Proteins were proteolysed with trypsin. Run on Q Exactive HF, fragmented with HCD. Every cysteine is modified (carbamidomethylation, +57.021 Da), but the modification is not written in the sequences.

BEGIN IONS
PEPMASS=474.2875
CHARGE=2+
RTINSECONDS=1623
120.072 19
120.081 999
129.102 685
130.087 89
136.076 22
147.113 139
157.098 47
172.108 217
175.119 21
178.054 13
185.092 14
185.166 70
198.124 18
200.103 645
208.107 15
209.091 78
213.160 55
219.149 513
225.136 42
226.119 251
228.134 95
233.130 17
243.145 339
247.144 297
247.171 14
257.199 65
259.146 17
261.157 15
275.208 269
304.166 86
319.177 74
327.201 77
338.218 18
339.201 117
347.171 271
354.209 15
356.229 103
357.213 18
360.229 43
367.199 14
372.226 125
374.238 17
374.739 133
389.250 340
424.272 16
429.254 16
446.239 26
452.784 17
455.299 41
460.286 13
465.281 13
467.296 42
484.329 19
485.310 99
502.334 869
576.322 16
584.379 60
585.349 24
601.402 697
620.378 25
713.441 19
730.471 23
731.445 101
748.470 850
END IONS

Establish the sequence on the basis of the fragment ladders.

The precursor is at m/z 474.2875, its charge is 2+, and its neutral mass is 946.560 Da.

y ladder as read from the C-terminus, with water plus a proton (19.018) as the base:
y1 147.113: +128.095 = K
y2 275.208: +128.095 = K
y3 389.250: +114.042 = N
y4 502.334: +113.084 = L/I
y5 601.402: +99.068 = V
y6 748.470: +147.068 = F
The whole peptide (MH+) lies 199.10 above the last y ion, matching maybe A + Q; order not shown

Reading the b ions from the N-terminus, with a proton (1.007) as the start:
b2 200.103: +199.096 = maybe A + Q; order not shown
b3 347.171: +147.068 = F
b4 446.239: +99.068 = V

Result: [gap 199.096]FVLNKK, incomplete where a mass is shown. Read L as L or I.

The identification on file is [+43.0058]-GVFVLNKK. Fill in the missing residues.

199.096 = [+43.0058]-GV (calculated 199.096)
The whole peptide comes to 946.560 Da, against 946.560 measured.

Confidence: very likely, 90%
Annotated peaks: {"y1": 147.113, "y2": 275.208, "y3": 389.250, "y4": 502.334, "y5": 601.402, "y6": 748.470, "y6++": 374.739, "y7++": 424.272, "b2": 200.103, "b3": 347.171, "b4": 446.239, "y1-H2O": 129.102, "y1-NH3": 130.087, "y2-H2O": 257.199, "y3-NH3": 372.226, "y4-NH3": 485.310, "y5-NH3": 584.379, "y6-NH3": 731.445, "a2": 172.108, "a3": 319.177, "p-H2O++": 465.281, "VL-CO internal": 185.166, "VL internal": 213.160, "VF-CO internal": 219.149, "LN internal": 228.134, "NK internal": 243.145, "VF internal": 247.144, "VLN internal": 327.201, "LNK internal": 356.229, "FVL internal": 360.229, "VLNK internal": 455.299, "imm(F)": 120.081}